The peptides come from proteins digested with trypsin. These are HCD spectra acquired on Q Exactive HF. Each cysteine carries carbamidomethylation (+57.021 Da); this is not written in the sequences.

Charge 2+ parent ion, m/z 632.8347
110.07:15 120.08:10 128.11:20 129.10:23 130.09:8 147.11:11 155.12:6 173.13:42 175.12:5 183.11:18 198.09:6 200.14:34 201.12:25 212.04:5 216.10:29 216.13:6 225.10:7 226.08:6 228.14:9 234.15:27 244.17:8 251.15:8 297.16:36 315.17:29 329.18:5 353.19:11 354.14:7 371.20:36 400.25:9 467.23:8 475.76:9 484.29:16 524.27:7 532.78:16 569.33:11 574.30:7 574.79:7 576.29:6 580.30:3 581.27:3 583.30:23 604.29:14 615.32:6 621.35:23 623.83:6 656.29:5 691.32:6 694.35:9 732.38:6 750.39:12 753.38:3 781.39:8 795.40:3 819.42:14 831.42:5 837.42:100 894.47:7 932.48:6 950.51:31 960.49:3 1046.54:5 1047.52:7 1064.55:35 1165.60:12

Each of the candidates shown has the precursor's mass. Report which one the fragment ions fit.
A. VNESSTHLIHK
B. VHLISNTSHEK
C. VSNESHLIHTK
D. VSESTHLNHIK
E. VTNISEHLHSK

Choose E, VTNISEHLHSK.

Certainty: confident, 99%
Peak identities: y7 = 837.42 | a2 = 173.13 | b3-H2O = 297.16 | y3 = 371.20 | y9 = 1064.55 | int NI-CO = 200.14 | y8 = 950.51 | int TN = 216.10 | b3 = 315.17 | y2 = 234.15 | b2 = 201.12 | y10^2 = 583.30 | y5 = 621.35 | y1-H2O = 129.10 | b2-H2O = 183.11 | y4 = 484.29 | y9^2 = 532.78 | immonium H = 110.07 | y7-H2O = 819.42 | y10 = 1165.60 | y6 = 750.39 | y1 = 147.11 | y3-H2O = 353.19 | int NI = 228.14 | y8^2 = 475.76 | int HL = 251.15 | int ISEH = 467.23 | b7 = 781.39 | y1-NH3 = 130.09 | int HS = 225.10 | int SEH = 354.14 | y9-NH3 = 1047.52 | y10-NH3^2 = 574.79 | b8 = 894.47 | y10-H2O^2 = 574.30 | y9-NH3^2 = 524.27 | y6-H2O = 732.38 | parent-H2O^2 = 623.83 | y2-H2O = 216.13 | int TN-H2O = 198.09 | int TNI = 329.18 | y9-H2O = 1046.54